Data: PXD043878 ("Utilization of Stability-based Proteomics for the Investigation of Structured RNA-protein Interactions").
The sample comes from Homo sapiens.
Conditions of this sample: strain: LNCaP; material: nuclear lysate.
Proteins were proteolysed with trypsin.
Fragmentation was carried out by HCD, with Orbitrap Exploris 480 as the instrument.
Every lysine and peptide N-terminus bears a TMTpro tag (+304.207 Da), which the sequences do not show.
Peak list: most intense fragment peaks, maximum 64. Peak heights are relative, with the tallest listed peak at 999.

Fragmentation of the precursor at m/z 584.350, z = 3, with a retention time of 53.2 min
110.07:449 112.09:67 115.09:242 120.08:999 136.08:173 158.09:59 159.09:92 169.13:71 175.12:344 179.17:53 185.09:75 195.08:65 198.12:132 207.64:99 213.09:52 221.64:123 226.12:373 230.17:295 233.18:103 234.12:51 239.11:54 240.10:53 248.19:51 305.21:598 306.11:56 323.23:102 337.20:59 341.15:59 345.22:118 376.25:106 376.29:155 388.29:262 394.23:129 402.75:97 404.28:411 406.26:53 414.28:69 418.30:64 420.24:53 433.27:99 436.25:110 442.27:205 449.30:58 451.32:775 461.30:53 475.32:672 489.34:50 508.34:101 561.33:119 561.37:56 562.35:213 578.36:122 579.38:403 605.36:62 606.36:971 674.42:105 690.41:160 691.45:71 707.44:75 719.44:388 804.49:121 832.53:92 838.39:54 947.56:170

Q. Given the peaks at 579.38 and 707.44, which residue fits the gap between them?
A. With a residue mass of 128.06, glutamine (Q) matches the gap of 128.06.

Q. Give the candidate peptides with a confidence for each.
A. VAMILDPQQK
Reliability: 99%

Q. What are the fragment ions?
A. 185.09 is int(DP-CO), 198.12 is int(PQ-CO), 213.09 is int(DP), 226.12 is int(PQ), 305.21 is tag ion, 341.15 is int(DPQ), 376.29 is a1, 394.23 is y4-NH3 2+, 402.75 is y4 2+, 404.28 is b1, 451.32 is y1, 475.32 is b2, 561.37 is y2-H2O, 562.35 is y2-NH3, 578.36 is a3, 579.38 is y2, 606.36 is b3, 690.41 is y3-NH3, 691.45 is a4, 707.44 is y3, 719.44 is b4, 804.49 is y4, 832.53 is b5, 947.56 is b6

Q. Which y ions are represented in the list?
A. y1, y2, y3 and y4.

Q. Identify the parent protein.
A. Zinc finger protein 618 (ZNF618, Q5T7W0), residues 804 to 813.